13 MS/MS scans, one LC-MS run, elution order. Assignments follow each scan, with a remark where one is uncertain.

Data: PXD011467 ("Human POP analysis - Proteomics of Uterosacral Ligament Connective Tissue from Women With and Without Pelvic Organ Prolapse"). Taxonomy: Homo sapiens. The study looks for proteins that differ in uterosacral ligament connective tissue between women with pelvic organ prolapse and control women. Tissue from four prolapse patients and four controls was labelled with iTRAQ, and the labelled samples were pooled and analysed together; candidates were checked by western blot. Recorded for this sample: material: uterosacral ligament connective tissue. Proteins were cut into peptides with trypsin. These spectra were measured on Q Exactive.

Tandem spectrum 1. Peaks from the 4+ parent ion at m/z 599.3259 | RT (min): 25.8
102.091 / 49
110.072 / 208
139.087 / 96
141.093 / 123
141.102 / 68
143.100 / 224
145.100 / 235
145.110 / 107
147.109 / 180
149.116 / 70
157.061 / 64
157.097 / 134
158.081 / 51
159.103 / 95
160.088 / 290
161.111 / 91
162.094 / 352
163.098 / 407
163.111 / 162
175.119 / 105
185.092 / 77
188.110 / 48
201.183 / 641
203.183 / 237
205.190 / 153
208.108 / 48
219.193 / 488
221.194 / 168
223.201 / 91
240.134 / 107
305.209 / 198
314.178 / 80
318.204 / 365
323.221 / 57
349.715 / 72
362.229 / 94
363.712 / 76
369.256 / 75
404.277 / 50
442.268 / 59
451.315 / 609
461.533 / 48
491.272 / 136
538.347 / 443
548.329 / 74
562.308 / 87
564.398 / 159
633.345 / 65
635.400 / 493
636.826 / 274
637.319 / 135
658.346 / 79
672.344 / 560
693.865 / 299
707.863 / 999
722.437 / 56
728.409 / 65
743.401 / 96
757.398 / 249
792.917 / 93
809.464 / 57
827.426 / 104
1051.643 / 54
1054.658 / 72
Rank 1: [iTRAQ8plex]-GEAAAERPGEAAVASSPSK[iTRAQ8plex] as its M+1 isotope
Conf.: 0.99
Backbone bonds with an ion: 13 of 18
Assignments: 157.10 = SP-CO internal, 185.09 = SP internal, 305.21 = intact tag, 318.20 = y3^2, 362.23 = b1, 451.32 = y1, 491.27 = b2, 538.35 = y2, 562.31 = b3, 633.35 = b4, 635.40 = y3, 636.83 = b10^2, 672.34 = b11^2, 707.86 = b12^2, 722.44 = y4, 757.40 = b13^2, 792.92 = b14^2, 809.46 = y5, 827.43 = b15-H2O^2

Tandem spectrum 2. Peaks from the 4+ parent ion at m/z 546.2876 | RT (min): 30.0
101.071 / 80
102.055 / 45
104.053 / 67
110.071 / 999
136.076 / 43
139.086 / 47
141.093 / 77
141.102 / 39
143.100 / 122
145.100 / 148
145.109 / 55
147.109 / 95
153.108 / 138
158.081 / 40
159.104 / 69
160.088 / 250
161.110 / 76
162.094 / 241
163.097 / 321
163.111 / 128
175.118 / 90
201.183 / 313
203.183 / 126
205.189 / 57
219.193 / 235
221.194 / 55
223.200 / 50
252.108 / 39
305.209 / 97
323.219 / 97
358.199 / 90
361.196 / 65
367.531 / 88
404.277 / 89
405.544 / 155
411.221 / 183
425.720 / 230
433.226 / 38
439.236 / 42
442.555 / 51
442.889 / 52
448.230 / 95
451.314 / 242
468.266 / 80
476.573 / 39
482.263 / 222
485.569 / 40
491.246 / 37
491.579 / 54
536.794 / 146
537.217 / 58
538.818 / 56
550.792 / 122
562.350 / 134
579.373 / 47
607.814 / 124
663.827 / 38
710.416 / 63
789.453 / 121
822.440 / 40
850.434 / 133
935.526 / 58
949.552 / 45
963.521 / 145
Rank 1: [iTRAQ8plex]-RMEELHNQEMQK[iTRAQ8plex] as its M+1 isotope
Conf.: 0.98
Backbone bonds with an ion: 9 of 11
Assignments: 101.07 = imm Q, 102.06 = imm E, 104.05 = imm M, 110.07 = imm H, 252.11 = HN internal, 305.21 = intact tag, 361.20 = b3^2, 367.53 = b6^3, 405.54 = b7^3, 411.22 = y4-H2O^2, 425.72 = b4^2, 448.23 = b8^3, 451.31 = y1, 482.26 = b5^2, 491.25 = b9^3, 491.58 = b9^3 13C, 550.79 = b6^2, 562.35 = y2-NH3, 579.37 = y2, 607.81 = b7^2, 710.42 = y3, 822.44 = a4, 850.43 = b4, 935.53 = a5, 963.52 = b5

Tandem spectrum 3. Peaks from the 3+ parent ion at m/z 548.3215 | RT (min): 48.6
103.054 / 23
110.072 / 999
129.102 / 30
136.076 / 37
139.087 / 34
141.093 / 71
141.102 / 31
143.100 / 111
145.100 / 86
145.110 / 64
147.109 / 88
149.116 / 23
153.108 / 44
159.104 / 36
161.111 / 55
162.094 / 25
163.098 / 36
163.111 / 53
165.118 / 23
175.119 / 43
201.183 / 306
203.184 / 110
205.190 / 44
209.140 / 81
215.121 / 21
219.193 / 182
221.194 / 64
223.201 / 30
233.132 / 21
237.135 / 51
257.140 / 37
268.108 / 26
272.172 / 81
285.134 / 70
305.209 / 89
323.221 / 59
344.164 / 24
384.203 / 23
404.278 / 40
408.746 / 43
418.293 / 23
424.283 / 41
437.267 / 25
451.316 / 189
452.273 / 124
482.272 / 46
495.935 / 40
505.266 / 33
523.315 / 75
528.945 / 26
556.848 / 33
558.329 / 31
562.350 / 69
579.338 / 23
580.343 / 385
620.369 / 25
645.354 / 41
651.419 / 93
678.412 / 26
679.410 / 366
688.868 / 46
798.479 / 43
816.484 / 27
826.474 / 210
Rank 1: [iTRAQ8plex]-FAGVFHVEK[iTRAQ8plex] as its M+1 isotope
Conf.: 0.99
Backbone bonds with an ion: 7 of 8
Assignments: 110.07 = imm H, 209.14 = HV-CO internal, 237.14 = HV internal, 257.14 = FH-CO internal, 285.13 = FH internal, 305.21 = intact tag, 384.20 = VFH internal, 408.75 = y4^2, 424.28 = a1, 451.32 = y1, 452.27 = b1, 482.27 = b6^2, 523.32 = b2, 562.35 = y2-H2O, 580.34 = b3, 679.41 = b4, 798.48 = y4-H2O, 816.48 = y4, 826.47 = b5

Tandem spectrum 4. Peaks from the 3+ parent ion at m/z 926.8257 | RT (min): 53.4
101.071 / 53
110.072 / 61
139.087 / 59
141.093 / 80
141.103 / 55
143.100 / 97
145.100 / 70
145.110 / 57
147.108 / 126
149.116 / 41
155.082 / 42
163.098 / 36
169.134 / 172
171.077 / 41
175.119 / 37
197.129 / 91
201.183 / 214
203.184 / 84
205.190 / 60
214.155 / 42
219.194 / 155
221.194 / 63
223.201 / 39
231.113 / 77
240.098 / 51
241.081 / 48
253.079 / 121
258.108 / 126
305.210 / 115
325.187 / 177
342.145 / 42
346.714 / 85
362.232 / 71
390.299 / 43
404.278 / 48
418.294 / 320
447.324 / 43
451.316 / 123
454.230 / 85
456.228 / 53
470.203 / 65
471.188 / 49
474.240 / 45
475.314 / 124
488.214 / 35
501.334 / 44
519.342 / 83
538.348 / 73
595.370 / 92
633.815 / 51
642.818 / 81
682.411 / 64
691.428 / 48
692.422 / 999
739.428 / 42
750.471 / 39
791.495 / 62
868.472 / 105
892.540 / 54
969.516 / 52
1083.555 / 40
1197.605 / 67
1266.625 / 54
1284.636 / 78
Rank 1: [iTRAQ8plex]-ITYGETGGNSPVQEFTVPGSK[iTRAQ8plex] as its M+2 isotope
Conf.: 0.98
Backbone bonds with an ion: 15 of 20
Assignments: 101.07 = imm Q, 155.08 = PG internal, 169.13 = PV-CO internal, 197.13 = PV internal, 240.10 = QE-H2O internal, 258.11 = QE internal, 305.21 = intact tag, 325.19 = PVQ internal, 346.71 = y4^2, 390.30 = a1, 418.29 = b1, 451.32 = y1, 454.23 = PVQE internal, 501.33 = b2-H2O, 519.34 = b2, 538.35 = y2, 595.37 = y3, 682.41 = b3, 692.42 = y4, 739.43 = b4, 791.50 = y5, 868.47 = b5, 892.54 = y6, 969.52 = b6, 1083.56 = b8, 1197.61 = b9, 1266.63 = b10-H2O, 1284.64 = b10

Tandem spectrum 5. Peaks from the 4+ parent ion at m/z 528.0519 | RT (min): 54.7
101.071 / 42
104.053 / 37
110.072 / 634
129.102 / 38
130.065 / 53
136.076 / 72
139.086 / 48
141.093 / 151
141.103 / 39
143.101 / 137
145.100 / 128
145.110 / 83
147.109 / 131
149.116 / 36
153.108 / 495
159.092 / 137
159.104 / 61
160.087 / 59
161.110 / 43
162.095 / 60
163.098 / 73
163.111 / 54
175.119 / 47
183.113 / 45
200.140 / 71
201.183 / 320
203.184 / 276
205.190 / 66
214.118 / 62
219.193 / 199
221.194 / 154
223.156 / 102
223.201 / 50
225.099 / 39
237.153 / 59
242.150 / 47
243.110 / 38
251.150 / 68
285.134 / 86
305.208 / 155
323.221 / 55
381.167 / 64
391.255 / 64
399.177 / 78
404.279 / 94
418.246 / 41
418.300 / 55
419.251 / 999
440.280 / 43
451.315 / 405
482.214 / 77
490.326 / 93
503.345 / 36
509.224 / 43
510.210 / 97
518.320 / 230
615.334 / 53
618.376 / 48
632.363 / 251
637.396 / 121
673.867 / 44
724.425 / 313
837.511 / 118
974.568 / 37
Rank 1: [iTRAQ8plex]-NVNIQNFHISWK[iTRAQ8plex] as its M+1 isotope
Conf.: 0.98
Backbone bonds with an ion: 8 of 11
Assignments: 101.07 = imm Q, 110.07 = imm H, 159.09 = imm W, 214.12 = VN internal, 223.16 = HI-CO internal, 242.15 = IQ internal, 243.11 = QN internal, 251.15 = HI internal, 285.13 = FH internal, 305.21 = intact tag, 391.26 = a1, 399.18 = NFH internal, 419.25 = b1, 451.32 = y1, 490.33 = a2, 518.32 = b2, 615.33 = b3-NH3, 632.36 = b3, 637.40 = y2, 724.43 = y3, 837.51 = y4, 974.57 = y5

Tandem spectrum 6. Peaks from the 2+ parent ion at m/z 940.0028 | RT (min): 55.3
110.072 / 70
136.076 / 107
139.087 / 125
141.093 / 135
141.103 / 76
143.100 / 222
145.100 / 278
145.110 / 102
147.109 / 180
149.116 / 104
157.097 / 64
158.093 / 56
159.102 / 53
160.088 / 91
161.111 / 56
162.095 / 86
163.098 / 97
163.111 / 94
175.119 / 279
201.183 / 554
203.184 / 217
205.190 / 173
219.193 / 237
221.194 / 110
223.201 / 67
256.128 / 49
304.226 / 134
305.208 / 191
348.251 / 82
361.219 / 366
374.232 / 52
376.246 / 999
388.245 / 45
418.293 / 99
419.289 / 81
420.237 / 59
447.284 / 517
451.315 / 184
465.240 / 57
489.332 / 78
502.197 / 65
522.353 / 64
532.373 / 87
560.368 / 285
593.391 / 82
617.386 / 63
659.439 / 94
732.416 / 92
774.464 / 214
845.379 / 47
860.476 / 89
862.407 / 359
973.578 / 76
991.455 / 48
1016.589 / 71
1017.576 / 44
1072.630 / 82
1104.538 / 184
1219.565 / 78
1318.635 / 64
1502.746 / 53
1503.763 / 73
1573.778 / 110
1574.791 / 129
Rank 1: [iTRAQ8plex]-AALVDLEPGTMDSVR as its M+1 isotope
Conf.: 0.99
Backbone bonds with an ion: 9 of 14
Assignments: 158.09 = y1-NH3, 175.12 = y1, 256.13 = PGT internal, 348.25 = a1, 361.22 = y3, 376.25 = b1, 419.29 = a2, 447.28 = b2, 502.20 = PGTMD internal, 532.37 = a3, 560.37 = b3, 659.44 = b4, 774.46 = b5, 845.38 = y8-NH3, 862.41 = y8, 991.46 = y9, 1016.59 = b7, 1104.54 = y10, 1219.57 = y11, 1318.64 = y12, 1502.75 = y14

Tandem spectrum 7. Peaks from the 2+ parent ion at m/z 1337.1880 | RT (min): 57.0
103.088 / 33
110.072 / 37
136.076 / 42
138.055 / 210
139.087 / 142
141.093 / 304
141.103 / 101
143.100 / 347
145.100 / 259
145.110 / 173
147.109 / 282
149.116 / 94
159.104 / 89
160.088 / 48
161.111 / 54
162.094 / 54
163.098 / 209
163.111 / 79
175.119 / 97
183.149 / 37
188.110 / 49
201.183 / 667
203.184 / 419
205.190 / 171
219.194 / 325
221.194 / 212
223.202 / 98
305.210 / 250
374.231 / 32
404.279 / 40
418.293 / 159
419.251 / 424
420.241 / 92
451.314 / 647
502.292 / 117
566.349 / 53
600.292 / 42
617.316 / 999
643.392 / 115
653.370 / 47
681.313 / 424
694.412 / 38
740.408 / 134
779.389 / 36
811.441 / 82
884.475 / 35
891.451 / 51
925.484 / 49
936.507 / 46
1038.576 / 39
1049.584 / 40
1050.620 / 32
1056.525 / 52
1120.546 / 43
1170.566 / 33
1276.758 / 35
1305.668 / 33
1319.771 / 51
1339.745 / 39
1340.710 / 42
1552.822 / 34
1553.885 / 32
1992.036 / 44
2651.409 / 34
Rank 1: [iTRAQ8plex]-NM[Oxidation]DPLNDNVTSLLNASSDK[iTRAQ8plex] as its M+1 isotope
Conf.: 0.99
Backbone bonds with an ion: 12 of 18
Assignments: 305.21 = intact tag, 419.25 = b1, 451.31 = y1, 502.29 = b2-CH4SO, 566.35 = y2, 617.32 = b3-CH4SO, 653.37 = y3, 681.31 = b3, 740.41 = y4, 811.44 = y5, 891.45 = b5, 925.48 = y6, 1038.58 = y7, 1056.53 = b7-CH4SO, 1120.55 = b7, 1170.57 = b8-CH4SO, 1339.75 = y10, 1552.82 = y12, 1992.04 = y16

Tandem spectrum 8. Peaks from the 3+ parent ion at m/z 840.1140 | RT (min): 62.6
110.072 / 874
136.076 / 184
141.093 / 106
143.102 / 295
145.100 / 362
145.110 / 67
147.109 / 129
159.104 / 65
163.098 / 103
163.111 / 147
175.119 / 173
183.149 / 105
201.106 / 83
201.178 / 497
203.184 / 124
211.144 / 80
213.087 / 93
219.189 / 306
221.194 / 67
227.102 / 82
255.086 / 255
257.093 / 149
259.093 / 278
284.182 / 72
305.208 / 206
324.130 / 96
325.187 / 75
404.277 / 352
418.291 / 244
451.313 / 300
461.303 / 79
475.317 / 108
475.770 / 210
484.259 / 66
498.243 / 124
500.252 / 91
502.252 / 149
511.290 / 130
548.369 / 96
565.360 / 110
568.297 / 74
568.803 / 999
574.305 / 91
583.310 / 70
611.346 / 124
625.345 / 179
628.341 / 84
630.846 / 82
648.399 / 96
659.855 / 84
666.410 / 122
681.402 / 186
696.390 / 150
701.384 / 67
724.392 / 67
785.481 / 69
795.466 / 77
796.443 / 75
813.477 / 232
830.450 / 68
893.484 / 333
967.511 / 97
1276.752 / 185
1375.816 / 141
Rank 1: [iTRAQ8plex]-LFTFHADIC[Carbamidomethyl]TLPDTEK[iTRAQ8plex] as its M+2 isotope
Conf.: 0.99
Backbone bonds with an ion: 11 of 15
Assignments: 110.07 = imm H, 324.13 = HAD internal, 418.29 = b1, 451.31 = y1, 475.77 = b5^2, 511.29 = b6^2, 565.36 = b2, 568.80 = b7^2, 625.35 = b8^2, 648.40 = b3-H2O, 666.41 = b3, 681.40 = y3, 785.48 = a4, 795.47 = b4-H2O, 813.48 = b4, 893.48 = y5

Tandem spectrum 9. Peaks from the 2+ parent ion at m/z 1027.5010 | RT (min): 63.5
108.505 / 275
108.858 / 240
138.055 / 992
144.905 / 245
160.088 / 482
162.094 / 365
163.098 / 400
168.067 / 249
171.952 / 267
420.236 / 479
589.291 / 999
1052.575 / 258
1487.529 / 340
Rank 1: [iTRAQ8plex]-DNFTAIPEGTN[Deamidated]GVEER
Conf.: 0.50
Assignments: 420.24 = b1, 589.29 = y5

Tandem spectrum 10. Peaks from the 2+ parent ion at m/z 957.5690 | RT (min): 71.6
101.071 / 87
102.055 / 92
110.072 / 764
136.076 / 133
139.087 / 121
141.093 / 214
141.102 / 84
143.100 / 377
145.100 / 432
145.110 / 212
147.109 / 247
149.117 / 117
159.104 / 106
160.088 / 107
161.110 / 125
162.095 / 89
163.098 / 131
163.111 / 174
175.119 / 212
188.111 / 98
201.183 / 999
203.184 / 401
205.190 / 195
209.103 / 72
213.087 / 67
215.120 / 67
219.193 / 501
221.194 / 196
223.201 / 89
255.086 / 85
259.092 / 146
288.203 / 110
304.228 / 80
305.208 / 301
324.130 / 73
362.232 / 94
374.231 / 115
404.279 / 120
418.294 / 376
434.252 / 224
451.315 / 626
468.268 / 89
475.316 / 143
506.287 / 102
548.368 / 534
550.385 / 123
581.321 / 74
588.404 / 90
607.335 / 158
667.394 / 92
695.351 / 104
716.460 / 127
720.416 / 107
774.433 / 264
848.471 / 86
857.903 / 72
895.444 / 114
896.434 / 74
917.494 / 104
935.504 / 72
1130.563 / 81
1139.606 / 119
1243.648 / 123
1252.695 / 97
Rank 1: [iTRAQ8plex]-LGLQYMELIPK[iTRAQ8plex] as its M+1 isotope
Conf.: 0.99
Backbone bonds with an ion: 8 of 10
Assignments: 101.07 = imm Q, 102.06 = imm E, 136.08 = imm Y, 418.29 = b1, 451.32 = y1, 475.32 = b2, 548.37 = y2, 588.40 = b3, 716.46 = b4, 1139.61 = b7, 1252.70 = b8

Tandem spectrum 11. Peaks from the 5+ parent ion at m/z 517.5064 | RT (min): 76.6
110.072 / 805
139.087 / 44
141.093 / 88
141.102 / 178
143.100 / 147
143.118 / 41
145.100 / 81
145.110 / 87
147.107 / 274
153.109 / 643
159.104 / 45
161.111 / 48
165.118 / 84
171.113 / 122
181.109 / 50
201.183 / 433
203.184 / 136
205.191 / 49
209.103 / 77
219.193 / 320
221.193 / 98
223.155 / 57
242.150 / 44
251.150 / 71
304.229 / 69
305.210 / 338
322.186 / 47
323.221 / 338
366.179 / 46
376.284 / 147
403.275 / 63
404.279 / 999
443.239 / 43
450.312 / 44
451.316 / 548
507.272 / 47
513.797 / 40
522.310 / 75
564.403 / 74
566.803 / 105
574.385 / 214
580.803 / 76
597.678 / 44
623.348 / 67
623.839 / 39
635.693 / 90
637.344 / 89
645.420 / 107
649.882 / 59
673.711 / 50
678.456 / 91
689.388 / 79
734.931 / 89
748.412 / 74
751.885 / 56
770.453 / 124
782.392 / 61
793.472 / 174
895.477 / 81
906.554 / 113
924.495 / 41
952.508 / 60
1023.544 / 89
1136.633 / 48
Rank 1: [iTRAQ8plex]-IINEPTAAAIAYGLDRTGK[iTRAQ8plex] as its M+1 isotope
Conf.: 0.30
Assignments: 305.21 = intact tag, 451.32 = y1, 645.42 = b3, 734.93 = y11^2, 770.45 = y12^2

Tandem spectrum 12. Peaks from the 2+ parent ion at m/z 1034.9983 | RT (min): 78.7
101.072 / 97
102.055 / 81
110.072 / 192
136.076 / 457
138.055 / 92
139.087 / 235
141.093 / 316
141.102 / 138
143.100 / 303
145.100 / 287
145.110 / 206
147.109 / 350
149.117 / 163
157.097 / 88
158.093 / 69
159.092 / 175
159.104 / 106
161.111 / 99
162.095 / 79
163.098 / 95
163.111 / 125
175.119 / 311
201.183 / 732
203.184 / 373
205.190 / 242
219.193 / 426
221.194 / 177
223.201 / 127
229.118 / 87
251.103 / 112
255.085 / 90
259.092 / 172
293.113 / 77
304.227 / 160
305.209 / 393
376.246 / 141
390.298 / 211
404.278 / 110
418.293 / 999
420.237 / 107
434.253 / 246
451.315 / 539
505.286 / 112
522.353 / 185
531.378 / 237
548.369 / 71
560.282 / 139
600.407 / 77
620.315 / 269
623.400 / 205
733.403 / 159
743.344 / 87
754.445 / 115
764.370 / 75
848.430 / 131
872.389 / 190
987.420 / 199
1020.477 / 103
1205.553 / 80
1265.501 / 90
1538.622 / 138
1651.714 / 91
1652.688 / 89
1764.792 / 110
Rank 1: [iTRAQ8plex]-LISWYDN[Deamidated]EFGYSNR
Conf.: 0.99
Mass error: -1.2 ppm | Backbone bonds with an ion: 7 of 13
Assignments: 102.06 = imm E, 136.08 = imm Y, 158.09 = y1-NH3, 159.09 = imm W, 175.12 = y1, 390.30 = a1, 418.29 = b1, 531.38 = b2, 600.41 = b3-H2O, 743.34 = y6, 872.39 = y7, 987.42 = y8, 1265.50 = y10, 1538.62 = y12, 1651.71 = y13

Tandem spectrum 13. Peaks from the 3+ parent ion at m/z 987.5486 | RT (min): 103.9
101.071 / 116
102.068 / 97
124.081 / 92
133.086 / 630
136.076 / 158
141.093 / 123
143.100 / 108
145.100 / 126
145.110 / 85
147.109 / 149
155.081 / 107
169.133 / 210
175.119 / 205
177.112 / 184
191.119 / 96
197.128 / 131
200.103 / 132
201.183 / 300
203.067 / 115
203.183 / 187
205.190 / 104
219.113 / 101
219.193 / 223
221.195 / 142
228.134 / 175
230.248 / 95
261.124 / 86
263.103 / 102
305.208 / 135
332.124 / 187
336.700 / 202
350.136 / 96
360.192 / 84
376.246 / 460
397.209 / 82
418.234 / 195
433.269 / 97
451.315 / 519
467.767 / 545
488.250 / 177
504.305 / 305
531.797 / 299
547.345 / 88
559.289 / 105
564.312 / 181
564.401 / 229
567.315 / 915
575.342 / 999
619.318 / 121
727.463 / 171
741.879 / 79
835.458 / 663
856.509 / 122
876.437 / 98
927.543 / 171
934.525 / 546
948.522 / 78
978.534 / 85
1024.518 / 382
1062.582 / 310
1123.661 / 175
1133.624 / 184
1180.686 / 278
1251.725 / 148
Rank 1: [iTRAQ8plex]-AGAAPYVQAFDSLLAGPVAEYLK[iTRAQ8plex] as its M+1 isotope
Conf.: 0.99
Backbone bonds with an ion: 16 of 22
Assignments: 101.07 = imm Q, 136.08 = imm Y, 200.10 = GAA internal, 332.12 = FDS-H2O internal, 350.14 = FDS internal, 360.19 = PYV internal, 376.25 = b1, 397.21 = PVAE internal, 433.27 = b2, 451.32 = y1, 488.25 = PYVQ internal, 504.31 = b3, 547.35 = a4, 559.29 = PYVQA internal, 564.40 = y2, 575.34 = b4, 727.46 = y3, 835.46 = b6, 856.51 = y4, 927.54 = y5, 934.53 = b7, 1062.58 = b8, 1123.66 = y7, 1133.62 = b9, 1180.69 = y8, 1251.73 = y9